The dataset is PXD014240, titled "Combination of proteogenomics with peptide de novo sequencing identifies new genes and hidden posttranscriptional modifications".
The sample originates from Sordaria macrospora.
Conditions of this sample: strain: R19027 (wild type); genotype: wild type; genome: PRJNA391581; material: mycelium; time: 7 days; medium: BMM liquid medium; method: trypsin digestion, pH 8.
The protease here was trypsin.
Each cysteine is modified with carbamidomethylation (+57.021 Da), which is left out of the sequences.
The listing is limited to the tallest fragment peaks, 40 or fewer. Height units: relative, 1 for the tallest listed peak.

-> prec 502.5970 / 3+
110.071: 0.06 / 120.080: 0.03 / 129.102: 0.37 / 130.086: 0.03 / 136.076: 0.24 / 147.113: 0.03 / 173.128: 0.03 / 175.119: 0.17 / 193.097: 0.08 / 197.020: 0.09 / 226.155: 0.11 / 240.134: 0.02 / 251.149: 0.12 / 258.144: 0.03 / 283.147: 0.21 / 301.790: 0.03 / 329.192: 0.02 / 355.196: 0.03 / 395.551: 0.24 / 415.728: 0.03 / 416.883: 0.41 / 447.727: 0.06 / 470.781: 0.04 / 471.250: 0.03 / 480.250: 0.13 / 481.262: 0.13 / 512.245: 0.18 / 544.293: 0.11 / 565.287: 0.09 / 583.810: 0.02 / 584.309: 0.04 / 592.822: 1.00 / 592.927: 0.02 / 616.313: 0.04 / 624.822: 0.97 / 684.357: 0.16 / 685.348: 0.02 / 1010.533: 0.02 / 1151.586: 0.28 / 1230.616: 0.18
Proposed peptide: SGIPKETLDSM[+15.9949]RR (confidence 99%)
Calculated mass: 1504.7668 Da
Precursor error: +1.6 ppm
Explained intensity: 72%
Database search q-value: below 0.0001
From protein: leucine--tRNA ligase (SMACR_08166, A0A8S8ZKG9)
Location: 693-705
Protein's organism: Sordaria macrospora
Observed mass: 1504.769 Da
Assignments:
592.822	y10-64^2
624.822	y10^2
416.883	y10^3
1151.586	y9
283.147	y4^2
512.245	y8^2
1230.616	y10-18
175.119	y1
684.357	internal PKETLD
481.262	parent-64^3
480.250	y8-64^2
251.149	y4-64^2
565.287	y4
447.727	y7^2
616.313	y10-17^2
258.144	b3
471.250	b9^2
355.196	b4
415.728	y7-64^2
240.134	b3-18